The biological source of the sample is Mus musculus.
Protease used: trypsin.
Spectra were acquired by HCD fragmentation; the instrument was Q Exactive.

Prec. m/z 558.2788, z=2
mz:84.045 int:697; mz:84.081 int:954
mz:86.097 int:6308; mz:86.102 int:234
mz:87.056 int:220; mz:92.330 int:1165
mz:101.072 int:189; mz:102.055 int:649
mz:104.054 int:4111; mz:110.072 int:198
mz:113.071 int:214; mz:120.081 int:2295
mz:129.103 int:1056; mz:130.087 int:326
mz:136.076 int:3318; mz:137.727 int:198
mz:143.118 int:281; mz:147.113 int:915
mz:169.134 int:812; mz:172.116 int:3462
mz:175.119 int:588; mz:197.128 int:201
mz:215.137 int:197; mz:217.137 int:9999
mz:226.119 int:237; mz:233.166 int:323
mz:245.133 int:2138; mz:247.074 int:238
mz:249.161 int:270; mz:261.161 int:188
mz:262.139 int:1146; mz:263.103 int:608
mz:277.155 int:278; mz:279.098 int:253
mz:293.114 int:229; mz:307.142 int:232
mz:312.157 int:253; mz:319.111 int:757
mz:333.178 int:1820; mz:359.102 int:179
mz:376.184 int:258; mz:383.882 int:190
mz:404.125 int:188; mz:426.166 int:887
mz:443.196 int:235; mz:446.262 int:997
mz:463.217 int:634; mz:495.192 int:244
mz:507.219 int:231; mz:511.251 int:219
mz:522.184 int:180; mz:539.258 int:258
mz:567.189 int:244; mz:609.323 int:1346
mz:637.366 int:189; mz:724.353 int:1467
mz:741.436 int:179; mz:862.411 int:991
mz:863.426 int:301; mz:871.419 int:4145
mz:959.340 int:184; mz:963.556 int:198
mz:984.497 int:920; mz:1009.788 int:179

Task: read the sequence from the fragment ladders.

At charge 2+, a precursor m/z of 558.2788 gives a neutral mass of 1114.543 Da.

y-ion series, C-terminus onward, starting at 19.018 (water plus a proton):
y1 147.113: +128.095 = K
y2 262.139: +115.026 = D
y3 333.178: +71.039 = A
y4 446.262: +113.084 = L/I
y5 609.323: +163.061 = Y
y6 724.353: +115.030 = D
y7 871.419: +147.066 = F
y8 984.497: +113.078 = L/I
From: last y ion; to: whole peptide (MH+); difference: 131.05 = M

From a start of one proton (1.007), the b ions read from the N-terminal end:
b2 245.133: +244.126 = possibly F + P, or L/I + M
b4 507.219: +262.086 = possibly D + F, or M + M

Match: MLFDYLADK, calculated mass 1114.537 Da. The masses do not tell L from I, so that choice is not read from the ladders.

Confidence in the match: 0.99
Ions assigned: 84.081 [K-17 immonium], 86.097 [L/I immonium], 104.054 [M immonium], 120.081 [F immonium], 129.103 [y1-18], 130.087 [y1-17], 136.076 [Y immonium], 147.113 [y1], 217.137 [a2], 233.166 [internal-LF-28], 245.133 [b2], 249.161 [internal-YL-28], 261.161 [internal-LF], 262.139 [y2], 263.103 [internal-FD], 277.155 [internal-YL], 279.098 [internal-DY], 333.178 [y3], 376.184 [internal-LFD], 426.166 [internal-FDY], 446.262 [y4], 463.217 [internal-DYLA], 507.219 [b4], 609.323 [y5], 724.353 [y6], 871.419 [y7], 984.497 [y8]